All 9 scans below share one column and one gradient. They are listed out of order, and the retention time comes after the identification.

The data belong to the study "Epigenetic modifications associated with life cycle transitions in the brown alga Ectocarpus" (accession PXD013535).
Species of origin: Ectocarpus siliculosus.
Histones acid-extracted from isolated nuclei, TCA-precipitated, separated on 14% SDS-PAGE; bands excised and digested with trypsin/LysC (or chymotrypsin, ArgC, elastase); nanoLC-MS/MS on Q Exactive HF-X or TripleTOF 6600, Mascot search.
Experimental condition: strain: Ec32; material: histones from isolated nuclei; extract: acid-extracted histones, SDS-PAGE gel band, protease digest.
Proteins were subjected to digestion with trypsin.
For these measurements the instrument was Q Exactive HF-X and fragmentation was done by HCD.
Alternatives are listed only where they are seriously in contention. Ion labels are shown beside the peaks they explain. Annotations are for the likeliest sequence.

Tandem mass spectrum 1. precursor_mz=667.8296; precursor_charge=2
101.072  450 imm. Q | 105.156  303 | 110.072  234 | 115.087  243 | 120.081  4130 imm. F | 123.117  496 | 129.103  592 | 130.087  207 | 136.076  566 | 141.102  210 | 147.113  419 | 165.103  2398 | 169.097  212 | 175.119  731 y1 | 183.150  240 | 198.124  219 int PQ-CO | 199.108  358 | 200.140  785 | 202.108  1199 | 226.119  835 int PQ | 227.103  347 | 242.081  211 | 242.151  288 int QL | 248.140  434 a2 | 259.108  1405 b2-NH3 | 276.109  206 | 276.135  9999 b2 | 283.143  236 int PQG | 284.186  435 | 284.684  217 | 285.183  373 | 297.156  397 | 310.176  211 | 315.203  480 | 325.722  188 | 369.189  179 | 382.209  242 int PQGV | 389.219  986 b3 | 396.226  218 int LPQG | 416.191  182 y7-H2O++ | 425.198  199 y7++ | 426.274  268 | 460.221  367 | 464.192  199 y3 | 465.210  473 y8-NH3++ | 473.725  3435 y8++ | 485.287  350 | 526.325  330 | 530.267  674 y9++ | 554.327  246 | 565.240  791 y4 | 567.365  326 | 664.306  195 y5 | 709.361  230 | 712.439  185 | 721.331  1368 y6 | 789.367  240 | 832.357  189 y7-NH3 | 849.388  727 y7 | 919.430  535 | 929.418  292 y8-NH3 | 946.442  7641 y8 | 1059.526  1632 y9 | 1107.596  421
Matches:
- FQLPQGVTC[Carbamidomethyl]ER	99%
tR = 53.9 min

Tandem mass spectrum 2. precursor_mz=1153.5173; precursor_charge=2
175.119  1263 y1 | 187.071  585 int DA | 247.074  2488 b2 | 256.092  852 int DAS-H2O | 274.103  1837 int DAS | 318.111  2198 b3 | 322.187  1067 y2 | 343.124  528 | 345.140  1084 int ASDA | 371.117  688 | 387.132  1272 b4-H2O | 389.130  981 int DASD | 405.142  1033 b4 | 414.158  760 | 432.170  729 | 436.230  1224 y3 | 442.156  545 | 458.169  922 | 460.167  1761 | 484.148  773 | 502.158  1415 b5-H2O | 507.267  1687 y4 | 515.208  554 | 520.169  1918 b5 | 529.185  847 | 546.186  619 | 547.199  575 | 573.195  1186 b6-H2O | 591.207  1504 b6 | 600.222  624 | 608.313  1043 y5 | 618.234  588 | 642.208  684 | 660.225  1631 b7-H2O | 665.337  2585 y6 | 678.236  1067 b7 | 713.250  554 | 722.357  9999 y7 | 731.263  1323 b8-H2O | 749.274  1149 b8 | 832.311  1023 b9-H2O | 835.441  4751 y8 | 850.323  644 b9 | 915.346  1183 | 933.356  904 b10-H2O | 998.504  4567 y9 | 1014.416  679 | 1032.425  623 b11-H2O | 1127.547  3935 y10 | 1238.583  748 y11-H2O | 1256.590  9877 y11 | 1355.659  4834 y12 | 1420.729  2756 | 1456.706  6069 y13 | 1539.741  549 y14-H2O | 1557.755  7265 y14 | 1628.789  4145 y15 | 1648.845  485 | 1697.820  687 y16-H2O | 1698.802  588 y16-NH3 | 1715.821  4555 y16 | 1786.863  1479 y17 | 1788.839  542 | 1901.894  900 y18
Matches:
- MDASDASATTVEEYLGGTANFR	99%
tR = 82.1 min

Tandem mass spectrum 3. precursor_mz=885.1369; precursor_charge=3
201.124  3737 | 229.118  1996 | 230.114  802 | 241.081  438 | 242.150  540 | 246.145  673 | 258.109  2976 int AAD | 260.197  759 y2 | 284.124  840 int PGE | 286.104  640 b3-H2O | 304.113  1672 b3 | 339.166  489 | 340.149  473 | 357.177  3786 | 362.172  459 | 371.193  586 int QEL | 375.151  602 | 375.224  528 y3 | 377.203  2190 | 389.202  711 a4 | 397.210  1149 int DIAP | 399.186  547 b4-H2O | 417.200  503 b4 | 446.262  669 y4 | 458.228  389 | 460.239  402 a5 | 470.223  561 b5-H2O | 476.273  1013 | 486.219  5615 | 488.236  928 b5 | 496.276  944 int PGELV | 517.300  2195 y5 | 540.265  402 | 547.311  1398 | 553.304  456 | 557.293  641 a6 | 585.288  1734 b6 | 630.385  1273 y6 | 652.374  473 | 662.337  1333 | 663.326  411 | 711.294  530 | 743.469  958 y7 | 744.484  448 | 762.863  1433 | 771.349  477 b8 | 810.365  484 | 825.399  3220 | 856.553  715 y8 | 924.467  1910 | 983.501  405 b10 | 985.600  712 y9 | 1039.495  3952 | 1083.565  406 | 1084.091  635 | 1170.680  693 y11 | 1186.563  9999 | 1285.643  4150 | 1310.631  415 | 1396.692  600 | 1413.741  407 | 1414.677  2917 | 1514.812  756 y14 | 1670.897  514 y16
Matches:
- TSDIAPGELVGVTQDGQELLIAADLK	99%
tR = 95.8 min

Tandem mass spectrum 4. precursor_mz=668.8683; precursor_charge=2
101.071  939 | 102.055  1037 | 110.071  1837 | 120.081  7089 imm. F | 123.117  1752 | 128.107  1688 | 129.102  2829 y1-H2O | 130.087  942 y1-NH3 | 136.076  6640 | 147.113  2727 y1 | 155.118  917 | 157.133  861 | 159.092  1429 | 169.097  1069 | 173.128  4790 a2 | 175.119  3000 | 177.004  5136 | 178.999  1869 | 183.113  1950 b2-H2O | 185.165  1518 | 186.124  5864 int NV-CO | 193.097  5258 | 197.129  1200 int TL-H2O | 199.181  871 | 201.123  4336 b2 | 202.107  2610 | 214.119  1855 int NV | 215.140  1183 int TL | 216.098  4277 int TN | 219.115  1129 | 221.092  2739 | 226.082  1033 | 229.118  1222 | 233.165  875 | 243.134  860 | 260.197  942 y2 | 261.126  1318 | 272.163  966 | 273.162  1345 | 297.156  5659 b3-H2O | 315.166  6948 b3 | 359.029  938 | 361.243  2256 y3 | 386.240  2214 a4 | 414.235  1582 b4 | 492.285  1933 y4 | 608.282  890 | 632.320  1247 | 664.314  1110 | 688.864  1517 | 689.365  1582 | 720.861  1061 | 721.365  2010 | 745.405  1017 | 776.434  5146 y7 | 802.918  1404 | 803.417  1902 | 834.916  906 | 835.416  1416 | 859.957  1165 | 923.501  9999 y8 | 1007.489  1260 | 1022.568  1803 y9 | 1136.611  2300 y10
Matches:
- VTNVFGNIMTLK	99%
tR = 74.9 min

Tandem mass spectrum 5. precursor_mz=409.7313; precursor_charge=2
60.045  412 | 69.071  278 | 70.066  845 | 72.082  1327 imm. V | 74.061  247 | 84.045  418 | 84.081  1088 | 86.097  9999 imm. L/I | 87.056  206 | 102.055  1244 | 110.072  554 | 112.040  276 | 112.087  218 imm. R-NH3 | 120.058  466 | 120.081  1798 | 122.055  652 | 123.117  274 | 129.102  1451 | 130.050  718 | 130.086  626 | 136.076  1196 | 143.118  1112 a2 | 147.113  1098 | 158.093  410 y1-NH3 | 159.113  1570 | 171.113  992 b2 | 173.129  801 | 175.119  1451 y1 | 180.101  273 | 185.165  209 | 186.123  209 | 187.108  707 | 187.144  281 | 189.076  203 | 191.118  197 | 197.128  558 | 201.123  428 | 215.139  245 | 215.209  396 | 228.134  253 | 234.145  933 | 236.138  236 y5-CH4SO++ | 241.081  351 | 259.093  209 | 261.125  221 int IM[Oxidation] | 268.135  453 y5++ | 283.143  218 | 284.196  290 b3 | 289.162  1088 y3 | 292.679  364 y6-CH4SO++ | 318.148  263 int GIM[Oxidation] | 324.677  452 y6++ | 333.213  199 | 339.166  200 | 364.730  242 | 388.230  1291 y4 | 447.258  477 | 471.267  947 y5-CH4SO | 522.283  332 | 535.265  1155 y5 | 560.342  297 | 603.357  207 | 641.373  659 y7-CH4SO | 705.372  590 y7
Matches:
- IGIM[Oxidation]VGGR	95%
- LGIM[Oxidation]VGGR	5%
Mass alone cannot separate the I and L versions.
tR = 37.7 min

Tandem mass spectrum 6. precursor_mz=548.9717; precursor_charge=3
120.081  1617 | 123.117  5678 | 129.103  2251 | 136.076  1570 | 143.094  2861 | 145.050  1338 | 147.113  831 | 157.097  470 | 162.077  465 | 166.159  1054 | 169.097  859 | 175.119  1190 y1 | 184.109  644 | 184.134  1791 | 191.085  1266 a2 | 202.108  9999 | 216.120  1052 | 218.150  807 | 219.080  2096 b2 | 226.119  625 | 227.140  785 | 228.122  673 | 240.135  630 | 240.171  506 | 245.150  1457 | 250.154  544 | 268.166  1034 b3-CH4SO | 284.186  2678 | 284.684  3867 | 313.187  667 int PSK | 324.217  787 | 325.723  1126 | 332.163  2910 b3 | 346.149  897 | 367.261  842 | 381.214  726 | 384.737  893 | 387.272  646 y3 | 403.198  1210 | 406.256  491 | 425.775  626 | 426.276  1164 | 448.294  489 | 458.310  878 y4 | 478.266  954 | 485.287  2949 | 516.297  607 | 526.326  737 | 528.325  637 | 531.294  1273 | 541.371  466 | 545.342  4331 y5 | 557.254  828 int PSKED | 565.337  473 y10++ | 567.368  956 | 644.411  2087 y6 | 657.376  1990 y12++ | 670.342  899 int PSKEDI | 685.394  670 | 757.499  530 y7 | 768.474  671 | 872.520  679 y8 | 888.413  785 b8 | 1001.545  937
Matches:
- M[Oxidation]ALPSKEDIVSAVLR	99%
tR = 64.2 min

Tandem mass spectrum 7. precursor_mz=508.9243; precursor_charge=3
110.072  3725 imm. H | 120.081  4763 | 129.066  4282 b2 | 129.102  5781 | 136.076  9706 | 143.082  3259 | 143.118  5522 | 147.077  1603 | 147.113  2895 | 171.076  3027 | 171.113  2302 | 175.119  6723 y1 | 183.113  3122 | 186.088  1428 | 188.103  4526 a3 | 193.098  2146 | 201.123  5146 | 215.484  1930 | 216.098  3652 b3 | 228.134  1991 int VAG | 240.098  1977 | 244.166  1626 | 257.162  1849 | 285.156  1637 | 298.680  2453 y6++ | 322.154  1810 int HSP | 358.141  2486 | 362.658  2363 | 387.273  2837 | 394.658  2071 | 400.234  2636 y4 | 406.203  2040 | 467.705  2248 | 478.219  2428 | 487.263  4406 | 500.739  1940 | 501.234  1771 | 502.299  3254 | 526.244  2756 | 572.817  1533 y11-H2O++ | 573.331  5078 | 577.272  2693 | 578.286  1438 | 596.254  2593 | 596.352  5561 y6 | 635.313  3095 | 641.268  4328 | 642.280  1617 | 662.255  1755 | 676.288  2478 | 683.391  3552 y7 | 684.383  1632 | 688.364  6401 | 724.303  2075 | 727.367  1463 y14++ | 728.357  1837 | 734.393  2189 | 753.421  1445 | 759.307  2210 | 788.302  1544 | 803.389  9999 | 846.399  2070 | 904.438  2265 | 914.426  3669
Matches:
- AGSM[Oxidation]QTLHSPVAGPR	99%
Looks chimeric with: NTDDADVIR [z=2] - y3 at 387.27 | y4 at 502.30 | y6 at 688.36 | y7 at 803.39 | y8 at 904.44
tR = 29.7 min

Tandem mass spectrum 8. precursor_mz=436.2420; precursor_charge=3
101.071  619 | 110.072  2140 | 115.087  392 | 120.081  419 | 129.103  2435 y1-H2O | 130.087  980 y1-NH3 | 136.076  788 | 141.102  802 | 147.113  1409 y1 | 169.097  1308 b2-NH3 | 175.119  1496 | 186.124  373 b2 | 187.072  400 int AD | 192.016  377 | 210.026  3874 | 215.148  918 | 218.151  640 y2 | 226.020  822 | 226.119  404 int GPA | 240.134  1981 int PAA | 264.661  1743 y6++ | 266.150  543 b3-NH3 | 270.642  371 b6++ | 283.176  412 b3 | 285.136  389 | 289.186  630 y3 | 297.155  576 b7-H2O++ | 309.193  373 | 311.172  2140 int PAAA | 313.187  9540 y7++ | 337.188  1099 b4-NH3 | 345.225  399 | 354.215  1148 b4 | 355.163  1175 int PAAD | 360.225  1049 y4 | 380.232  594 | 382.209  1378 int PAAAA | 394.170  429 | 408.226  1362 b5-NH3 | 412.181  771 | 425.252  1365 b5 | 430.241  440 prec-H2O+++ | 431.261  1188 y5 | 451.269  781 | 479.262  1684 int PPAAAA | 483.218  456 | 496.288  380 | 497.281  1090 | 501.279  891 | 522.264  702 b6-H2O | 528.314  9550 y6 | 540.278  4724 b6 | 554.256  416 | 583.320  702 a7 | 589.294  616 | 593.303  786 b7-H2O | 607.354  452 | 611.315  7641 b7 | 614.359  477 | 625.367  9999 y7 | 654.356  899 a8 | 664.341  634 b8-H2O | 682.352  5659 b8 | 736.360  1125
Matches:
- KGPAADAAPPAAAAK	99%
tR = 23.4 min

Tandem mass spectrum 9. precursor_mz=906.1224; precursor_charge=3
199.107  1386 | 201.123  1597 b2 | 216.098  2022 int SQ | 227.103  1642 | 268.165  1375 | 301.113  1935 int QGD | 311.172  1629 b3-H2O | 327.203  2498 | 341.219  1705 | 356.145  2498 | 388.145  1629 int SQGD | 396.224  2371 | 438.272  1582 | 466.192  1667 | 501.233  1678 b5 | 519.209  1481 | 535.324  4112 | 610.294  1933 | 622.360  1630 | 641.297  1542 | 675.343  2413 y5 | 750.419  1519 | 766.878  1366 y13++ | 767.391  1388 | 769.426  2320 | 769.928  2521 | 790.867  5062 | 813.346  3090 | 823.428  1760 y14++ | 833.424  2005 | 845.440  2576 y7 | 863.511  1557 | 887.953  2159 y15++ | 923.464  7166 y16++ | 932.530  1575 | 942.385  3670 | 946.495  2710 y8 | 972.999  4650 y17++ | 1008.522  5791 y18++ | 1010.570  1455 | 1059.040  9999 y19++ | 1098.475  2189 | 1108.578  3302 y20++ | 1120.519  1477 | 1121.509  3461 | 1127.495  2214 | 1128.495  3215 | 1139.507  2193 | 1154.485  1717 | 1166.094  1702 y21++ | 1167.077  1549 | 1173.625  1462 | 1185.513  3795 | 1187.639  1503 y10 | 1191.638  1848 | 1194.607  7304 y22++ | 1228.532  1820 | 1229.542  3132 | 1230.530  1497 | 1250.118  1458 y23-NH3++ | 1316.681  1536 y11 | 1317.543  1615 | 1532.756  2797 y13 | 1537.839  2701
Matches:
- LSQGDVTAVAELSEEQLTAVRDQEK	99%
Looks chimeric with: GGSTGYDM[Oxidation]AVALPGLQSGVEGDAEM[Oxidation]FK [z=3] - y5 at 641.30 | y7 at 813.35 | y8 at 942.39 | y10 at 1098.48 | b12 at 1139.51 | y11 at 1185.51
tR = 76.3 min